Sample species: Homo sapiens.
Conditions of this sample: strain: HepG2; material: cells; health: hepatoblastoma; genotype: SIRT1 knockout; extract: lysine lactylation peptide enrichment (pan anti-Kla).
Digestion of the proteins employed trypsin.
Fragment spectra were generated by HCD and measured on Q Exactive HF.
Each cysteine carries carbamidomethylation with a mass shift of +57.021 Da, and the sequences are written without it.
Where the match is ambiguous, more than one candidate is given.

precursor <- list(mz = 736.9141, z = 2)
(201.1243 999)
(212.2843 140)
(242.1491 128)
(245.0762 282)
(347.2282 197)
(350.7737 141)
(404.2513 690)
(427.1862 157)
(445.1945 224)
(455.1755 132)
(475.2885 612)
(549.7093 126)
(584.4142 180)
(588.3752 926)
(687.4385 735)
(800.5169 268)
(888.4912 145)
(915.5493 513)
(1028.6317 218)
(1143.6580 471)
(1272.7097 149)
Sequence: SLEDLDLVIAGK[+72.0211]K
P(correct): 0.85
Lower-ranked matches: none close
Theoretical neutral mass: 1471.8134 Da
Share of listed intensity explained: 88%
Bonds covered: 10 of 12
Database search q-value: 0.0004
Organism: Homo sapiens
Measured neutral mass: 1471.814 Da
Order taken from the database: S1-L2, K12-K13
Interpreted peaks: b2 201.1243, internal IAG 242.1491, internal ED 245.0762, y2 347.2282, y3 404.2513, b4-H2O 427.1862, b4 445.1945, y4 475.2885, y5 588.3752, y6 687.4385, y7 800.5169, y8 915.5493, y9 1028.6317, y10 1143.6580, y11 1272.7097